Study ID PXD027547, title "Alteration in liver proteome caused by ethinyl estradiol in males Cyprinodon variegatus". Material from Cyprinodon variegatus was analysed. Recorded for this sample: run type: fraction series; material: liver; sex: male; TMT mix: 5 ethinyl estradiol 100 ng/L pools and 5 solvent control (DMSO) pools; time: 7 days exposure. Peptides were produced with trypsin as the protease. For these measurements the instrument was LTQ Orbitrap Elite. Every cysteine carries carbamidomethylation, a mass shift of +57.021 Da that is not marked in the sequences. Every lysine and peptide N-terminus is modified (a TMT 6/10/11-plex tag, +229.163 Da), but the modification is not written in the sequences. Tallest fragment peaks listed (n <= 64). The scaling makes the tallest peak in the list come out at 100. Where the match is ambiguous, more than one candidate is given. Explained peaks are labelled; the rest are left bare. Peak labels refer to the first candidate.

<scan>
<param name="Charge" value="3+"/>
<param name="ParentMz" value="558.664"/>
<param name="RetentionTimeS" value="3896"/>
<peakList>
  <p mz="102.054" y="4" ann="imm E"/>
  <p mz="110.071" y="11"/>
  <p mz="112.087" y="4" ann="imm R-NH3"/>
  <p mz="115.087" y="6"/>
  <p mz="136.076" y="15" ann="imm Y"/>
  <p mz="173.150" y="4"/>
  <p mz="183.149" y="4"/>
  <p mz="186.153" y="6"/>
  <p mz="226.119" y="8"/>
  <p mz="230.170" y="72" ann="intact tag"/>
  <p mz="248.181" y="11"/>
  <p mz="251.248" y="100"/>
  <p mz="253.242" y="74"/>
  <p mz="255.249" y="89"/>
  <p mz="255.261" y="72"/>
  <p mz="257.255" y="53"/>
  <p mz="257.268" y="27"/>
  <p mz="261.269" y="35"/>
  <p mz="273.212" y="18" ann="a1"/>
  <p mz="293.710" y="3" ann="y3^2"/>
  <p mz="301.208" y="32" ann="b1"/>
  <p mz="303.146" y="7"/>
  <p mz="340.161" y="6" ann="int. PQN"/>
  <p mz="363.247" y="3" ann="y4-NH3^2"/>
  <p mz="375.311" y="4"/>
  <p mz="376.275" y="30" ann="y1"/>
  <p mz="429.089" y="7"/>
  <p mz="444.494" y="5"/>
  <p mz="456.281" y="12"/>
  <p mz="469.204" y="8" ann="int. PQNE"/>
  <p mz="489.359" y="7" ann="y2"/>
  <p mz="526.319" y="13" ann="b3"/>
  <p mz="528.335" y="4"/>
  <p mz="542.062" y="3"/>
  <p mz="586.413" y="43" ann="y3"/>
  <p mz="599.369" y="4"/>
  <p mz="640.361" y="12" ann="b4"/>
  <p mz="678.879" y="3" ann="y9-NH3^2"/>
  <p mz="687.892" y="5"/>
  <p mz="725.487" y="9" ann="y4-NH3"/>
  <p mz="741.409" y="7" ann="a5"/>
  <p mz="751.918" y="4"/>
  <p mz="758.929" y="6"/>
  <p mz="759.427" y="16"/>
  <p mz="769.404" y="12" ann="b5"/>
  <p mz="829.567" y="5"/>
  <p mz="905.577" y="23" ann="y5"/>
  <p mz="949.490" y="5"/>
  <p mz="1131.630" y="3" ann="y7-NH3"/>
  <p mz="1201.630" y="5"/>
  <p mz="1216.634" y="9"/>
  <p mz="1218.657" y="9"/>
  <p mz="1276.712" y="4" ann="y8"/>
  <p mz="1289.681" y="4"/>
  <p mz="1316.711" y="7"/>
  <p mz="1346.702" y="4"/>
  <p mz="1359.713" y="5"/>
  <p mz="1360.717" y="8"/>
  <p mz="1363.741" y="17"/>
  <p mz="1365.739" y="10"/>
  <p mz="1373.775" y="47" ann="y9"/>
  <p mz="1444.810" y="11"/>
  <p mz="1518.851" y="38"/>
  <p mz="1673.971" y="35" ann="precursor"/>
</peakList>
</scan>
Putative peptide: APQNEYRPIK
Match confidence: near certain, 99%
Backbone bonds with an ion: 8 of 9
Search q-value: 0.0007
Precursor neutral mass: 1672.970 Da
Residues whose order the peaks leave open: Y6-R7